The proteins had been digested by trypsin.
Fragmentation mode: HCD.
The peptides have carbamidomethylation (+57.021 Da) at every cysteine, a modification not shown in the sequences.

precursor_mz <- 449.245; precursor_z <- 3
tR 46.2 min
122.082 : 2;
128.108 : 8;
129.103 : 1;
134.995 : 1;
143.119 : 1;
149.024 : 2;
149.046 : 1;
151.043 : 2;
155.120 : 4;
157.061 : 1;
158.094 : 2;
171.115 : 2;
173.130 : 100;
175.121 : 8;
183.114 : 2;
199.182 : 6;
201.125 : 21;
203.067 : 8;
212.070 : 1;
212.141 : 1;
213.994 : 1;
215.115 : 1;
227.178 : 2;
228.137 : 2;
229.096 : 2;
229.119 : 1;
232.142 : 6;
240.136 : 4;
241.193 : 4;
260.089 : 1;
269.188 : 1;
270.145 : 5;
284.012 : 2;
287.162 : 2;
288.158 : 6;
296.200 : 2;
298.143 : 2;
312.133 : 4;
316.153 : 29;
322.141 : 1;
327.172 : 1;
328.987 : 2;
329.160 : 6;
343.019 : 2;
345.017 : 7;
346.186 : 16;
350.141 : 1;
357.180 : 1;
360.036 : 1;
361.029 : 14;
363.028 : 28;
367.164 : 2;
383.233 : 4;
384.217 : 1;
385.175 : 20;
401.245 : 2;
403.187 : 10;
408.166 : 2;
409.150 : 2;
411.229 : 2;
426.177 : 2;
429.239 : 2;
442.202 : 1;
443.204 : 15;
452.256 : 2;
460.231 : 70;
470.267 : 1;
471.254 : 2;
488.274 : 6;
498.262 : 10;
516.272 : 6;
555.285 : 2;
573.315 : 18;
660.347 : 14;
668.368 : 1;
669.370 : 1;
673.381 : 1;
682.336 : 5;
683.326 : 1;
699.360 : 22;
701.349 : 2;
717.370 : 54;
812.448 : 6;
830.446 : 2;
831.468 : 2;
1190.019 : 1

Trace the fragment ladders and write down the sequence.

The precursor at m/z 449.245 with charge 3+ has a neutral mass of 1344.713 Da.

y series, read from the C-terminus, starting from water plus a proton (19.018):
y1 175.121: +156.103 = R
y2 232.142: +57.021 = G
y3 346.186: +114.044 = N
y4 460.231: +114.045 = N
y5 573.315: +113.084 = L/I
y6 660.347: +87.032 = S
y7 717.370: +57.023 = G
Gap between the last y ion and the whole peptide (MH+): 628.35 = an open gap

b series (read from the N-terminus; start 1.007, a proton):
b2 201.125: +200.118 = a mass that would fit L/I + S, or T + V
b3 288.158: +87.033 = S
b4 403.187: +115.029 = D
b5 516.272: +113.085 = L/I

From b 516.272, y 717.370 and the neutral mass: 113.09 = L/I

So far the sequence reads [gap 200.118]SDLLGSLNNGR, with masses in place of the unread parts. L = Leu or Ile.

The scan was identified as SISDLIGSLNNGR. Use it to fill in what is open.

200.118 Da is SI, whose residues add up to 200.116.
Total: 1344.700 Da calculated, 1344.713 Da from the precursor.

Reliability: confident, 99%
Interpreted peaks:
ion	m/z
y1 +R	175.121
y2 +G	232.142
y3 +N	346.186
y4 +N	460.231
y5 +L	573.315
y5++	287.162
y6 +S	660.347
y7 +G	717.370
b2 +SI	201.125
b3 +S	288.158
b4 +D	403.187
b5 +L	516.272
y1-NH3	158.094
y2-NH3	215.115
y3-NH3	329.160
y4-NH3	443.204
y7-H2O	699.360
y8-H2O	812.448
b2-H2O	183.114
b3-H2O	270.145
b4-H2O	385.175
b5-H2O	498.262
b7-H2O	668.368
a2	173.130
a5	488.274
int(IG-CO)	143.119
int(IG)	171.115
int(LI-CO)	199.182
int(SD)	203.067
int(LI)	227.178
int(LN)	228.137
int(NN)	229.096
int(DL)	229.119
int(ISD-H2O)	298.143
int(ISD)	316.153
int(ISDL)	429.239